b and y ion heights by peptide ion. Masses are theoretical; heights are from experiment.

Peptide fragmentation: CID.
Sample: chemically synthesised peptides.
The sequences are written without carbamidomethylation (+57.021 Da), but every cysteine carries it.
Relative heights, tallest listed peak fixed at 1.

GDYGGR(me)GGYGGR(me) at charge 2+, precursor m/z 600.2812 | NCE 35
(506.2176 0.010) "b11++"
(514.2570 1.000) "y10++"
(571.7705 0.040) "y11++"
(580.2838 0.040) "y6"
(1011.4279 0.020) "b11"

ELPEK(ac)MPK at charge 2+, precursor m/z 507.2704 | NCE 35
(147.1128 0.010) "y1"
(243.1339 0.040) "b2"
(244.1656 0.070) "y2"
(337.6807 0.020) "y5++"
(375.2061 0.060) "y3"
(386.2071 1.000) "y6++"
(434.2177 0.010) "b7++"
(442.7491 0.090) "y7++"
(469.2293 0.020) "b4"
(545.3116 0.030) "y4"
(639.3348 0.030) "b5"
(674.3542 0.030) "y5"
(770.3753 0.030) "b6"
(771.4069 0.170) "y6"
(867.4280 0.050) "b7"
(884.4910 0.020) "y7"

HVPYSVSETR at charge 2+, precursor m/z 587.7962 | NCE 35
(237.1346 0.310) "b2"
(276.1666 0.020) "y2"
(469.7325 0.020) "y8++"
(519.2667 0.030) "y9++"
(899.4258 0.020) "b8"
(938.4578 1.000) "y8"
(1037.5262 0.020) "y9"